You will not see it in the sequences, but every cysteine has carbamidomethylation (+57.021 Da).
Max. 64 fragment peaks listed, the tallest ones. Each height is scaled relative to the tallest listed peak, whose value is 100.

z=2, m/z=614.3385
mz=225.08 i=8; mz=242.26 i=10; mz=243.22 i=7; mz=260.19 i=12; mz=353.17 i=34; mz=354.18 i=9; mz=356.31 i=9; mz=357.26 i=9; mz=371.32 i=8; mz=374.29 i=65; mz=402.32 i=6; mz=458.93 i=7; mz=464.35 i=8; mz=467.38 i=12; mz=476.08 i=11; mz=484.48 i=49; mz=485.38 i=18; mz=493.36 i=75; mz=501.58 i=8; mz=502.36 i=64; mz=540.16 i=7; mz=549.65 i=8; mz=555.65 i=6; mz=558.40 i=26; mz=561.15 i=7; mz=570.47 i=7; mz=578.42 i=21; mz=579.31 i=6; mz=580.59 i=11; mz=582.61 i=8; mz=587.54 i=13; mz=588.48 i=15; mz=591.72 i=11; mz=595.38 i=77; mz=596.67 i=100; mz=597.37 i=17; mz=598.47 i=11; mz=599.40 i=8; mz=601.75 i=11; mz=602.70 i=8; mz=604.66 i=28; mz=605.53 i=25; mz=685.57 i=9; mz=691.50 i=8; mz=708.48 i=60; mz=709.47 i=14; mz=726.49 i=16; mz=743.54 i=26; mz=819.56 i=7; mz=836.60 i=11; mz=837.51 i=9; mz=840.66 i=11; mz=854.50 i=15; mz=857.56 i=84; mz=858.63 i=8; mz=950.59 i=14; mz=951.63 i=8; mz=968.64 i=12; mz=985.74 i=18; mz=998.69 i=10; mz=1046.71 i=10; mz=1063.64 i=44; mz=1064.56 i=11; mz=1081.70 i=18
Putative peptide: EIQNQLQNLK
Confidence in the match: confident
Mods: none | Molecular formula: C52H90N16O18 | Precursor mass error: +0.4 ppm | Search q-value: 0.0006 | Protein: Transition state regulatory protein AbrB (abrB, P08874) | Protein positions: 87-96 | Taxon: Bacillus subtilis | Neutral mass: 1226.662 Da | Order not fixed by the main ion series: E1-I2, Q5-L6, L9-K10
Assigned peaks:
225.08,b2-H2O
242.26,y2-H2O
260.19,y2
353.17,b3-H2O
356.31,y3-H2O
371.32,b3
374.29,y3
467.38,b4-H2O
493.36,y8 2+
502.36,y4
595.38,b5-H2O
708.48,b6-H2O
726.49,b6
743.54,y6
836.60,b7-H2O
854.50,b7
857.56,y7
858.63,y7 iso1
950.59,b8-H2O
951.63,b8-H2O iso1
968.64,b8 or y8-NH3
985.74,y8
1063.64,b9-H2O
1064.56,b9-H2O iso1
1081.70,b9 or y9-NH3

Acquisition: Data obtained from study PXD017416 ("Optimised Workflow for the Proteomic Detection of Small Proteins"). The sample was taken from Bacillus subtilis subsp. subtilis str. 168. Sample conditions: strain: 168 trp+; material: cells (intracellular proteins); extract: Lys-C digest; method: LTQ Orbitrap Elite, CID. Fragmented using CID. Fragment masses are of low resolution, good to about 0.5 m/z.